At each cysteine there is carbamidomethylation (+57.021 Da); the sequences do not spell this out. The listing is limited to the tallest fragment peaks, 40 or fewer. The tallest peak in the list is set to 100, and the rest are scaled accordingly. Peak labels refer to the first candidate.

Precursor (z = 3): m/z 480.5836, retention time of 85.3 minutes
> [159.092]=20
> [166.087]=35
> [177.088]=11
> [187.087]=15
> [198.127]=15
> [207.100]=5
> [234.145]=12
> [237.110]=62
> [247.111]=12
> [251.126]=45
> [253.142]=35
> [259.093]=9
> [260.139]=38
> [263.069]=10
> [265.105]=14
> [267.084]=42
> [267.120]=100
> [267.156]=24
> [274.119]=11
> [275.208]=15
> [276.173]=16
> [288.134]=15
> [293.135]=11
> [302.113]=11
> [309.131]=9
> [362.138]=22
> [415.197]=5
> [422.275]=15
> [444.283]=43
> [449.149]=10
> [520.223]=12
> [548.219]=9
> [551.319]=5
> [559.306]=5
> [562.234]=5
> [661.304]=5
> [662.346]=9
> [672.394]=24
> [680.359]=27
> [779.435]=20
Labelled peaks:
| m/z | ion |
|---|---|
| 159.092 | immonium W |
| 247.111 | b2 |
| 267.156 | y4-H2O^2 |
| 275.208 | y2 |
| 362.138 | b3 |
| 415.197 | internal DWL |
| 422.275 | y3 |
| 449.149 | internal M[+15.9949]DW |
| 520.223 | a4 |
| 548.219 | b4 |
| 551.319 | y4 |
| 562.234 | internal M[+15.9949]DWL |
| 661.304 | b5 |
| 662.346 | y5-H2O |
| 680.359 | y5 |
| 779.435 | y6 |
Suggested sequence: VM[+15.9949]DWLVEEFKK
Match confidence: 99%
Chemical formula: C67H102N14O19S
Calculated monoisotopic mass: 1438.7166 Da
Precursor mass error: +8.6 ppm
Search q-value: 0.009
Protein match: Chaperone protein DnaK (dnaK, D8PE01)
Location: 231-241
Measured neutral mass: 1438.729 Da

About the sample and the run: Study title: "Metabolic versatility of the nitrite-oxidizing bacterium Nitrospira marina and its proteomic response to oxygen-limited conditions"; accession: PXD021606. Organism: Nitrospira marina Nb-295. Sample details: strain: Nb-295; material: cells. enzyme=trypsin. For these measurements the instrument was Q Exactive.